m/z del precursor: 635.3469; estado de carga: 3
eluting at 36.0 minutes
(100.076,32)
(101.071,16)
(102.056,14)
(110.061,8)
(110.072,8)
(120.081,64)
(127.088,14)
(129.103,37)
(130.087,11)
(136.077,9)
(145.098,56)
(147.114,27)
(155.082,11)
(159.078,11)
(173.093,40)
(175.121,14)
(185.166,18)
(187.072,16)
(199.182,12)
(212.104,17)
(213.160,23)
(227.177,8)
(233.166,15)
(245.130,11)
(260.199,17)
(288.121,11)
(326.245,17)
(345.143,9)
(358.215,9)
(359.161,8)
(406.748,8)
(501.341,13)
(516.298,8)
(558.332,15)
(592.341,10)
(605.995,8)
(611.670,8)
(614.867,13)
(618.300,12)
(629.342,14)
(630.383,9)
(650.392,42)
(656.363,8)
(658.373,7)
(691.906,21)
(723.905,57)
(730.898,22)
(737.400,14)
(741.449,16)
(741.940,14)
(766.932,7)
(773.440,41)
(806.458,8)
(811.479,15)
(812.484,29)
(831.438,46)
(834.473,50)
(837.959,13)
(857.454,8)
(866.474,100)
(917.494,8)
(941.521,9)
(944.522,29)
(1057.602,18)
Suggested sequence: ATGEVM[+15.9949]AIDRTLEGALLK 99%
Molecular formula: C81H142N22O28S | Error: +5.5 ppm | Explained intensity: 55% | Bonds covered: 12 of 17 | Observed mass: 1903.019 Da | Stretches of unproven order: D9-L12, G14-L16
Assigned peaks:
mz,ion
866.474,y(16)(2+)
723.905,y(13)(2+)
145.098,a(2)
834.473,y(16)-CH4SO(2+)
650.392,y(12)(2+)
773.440,y(14)(2+)
173.093,b(2)
129.103,y(1)-H2O
147.114,y(1)
691.906,y(13)-CH4SO(2+)
260.199,y(2)
212.104,b(3)-H2O
187.072,int. GE
558.332,y(10)(2+)
102.056,immonium E
629.342,prec-H2O(3+)
614.867,y(11)(2+)
837.959,y(15)(2+)
501.341,y(5)
199.182,int. LL-CO
130.087,y(1)-NH3
155.082,b(2)-H2O
288.121,int. TGE
159.078,int. TG
630.383,y(6)
227.177,int. LL
611.670,y(17)(3+)
857.454,y(16)-H2O(2+)
359.161,b(4)

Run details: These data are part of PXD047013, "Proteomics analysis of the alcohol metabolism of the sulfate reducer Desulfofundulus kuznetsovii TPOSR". Taxonomy: Desulfofundulus sp. TPOSR. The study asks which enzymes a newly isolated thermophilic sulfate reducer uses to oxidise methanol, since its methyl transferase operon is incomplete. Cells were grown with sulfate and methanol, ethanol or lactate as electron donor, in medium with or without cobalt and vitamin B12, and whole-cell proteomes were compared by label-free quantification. The sample: strain: TPOSR (DSM 110707); genome: GCF_011393055.1; material: cells; treatment: lactate (20 mM) as electron donor; time: mid-exponential phase. Digestion enzyme: trypsin. Mass spectrometer: Orbitrap Exploris 480. Fragmentation method: HCD.